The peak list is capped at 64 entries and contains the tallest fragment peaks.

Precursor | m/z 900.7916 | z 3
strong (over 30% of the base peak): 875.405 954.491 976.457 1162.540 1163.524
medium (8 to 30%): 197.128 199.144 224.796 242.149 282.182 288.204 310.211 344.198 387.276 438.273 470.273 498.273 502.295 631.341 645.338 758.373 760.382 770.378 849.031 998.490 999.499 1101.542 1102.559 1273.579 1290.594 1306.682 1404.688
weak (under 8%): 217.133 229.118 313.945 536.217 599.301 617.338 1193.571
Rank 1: VVEEPFGPVFPVLQWTDEEDVIR (0.99)
Mods: none | Elemental formula: C126H186N28O38 | Calculated mass: 2699.3483 Da | Precursor mass error: +1.7 ppm | Intensity explained: 66% | Precursor neutral mass: 2699.353 Da | Peptide ends: one end was not made by the enzyme | Order taken from the database: E3-G7, P8-V9, F10-L13, I22-R23
Annotation: [(197.128, "PV internal"), (199.144, "b2"), (229.118, "VE internal"), (242.149, "LQ internal"), (288.204, "y2"), (310.211, "PVL internal"), (344.198, "PVF internal"), (387.276, "y3"), (438.273, "PVLQ internal"), (498.273, "PFGPV internal"), (502.295, "y4"), (631.341, "y5"), (645.338, "PFGPVF internal"), (758.373, "b7"), (760.382, "y6"), (875.405, "y7"), (954.491, "b9"), (976.457, "y8"), (1162.540, "y9"), (1273.579, "y10-NH3"), (1290.594, "y10")]

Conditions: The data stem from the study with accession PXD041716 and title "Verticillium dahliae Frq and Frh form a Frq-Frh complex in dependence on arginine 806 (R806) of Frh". The sample was sourced from Verticillium dahliae JR2. Sample conditions: strain: JR2; material: mycelium; medium: simulated xylem medium; time: 2 days; extract: GFP pull-down eluate. Protease used: trypsin. Source instrument: Q Exactive HF. The peak lists were processed by MaxQuant, which moves fragments of known charge to their 1+ m/z.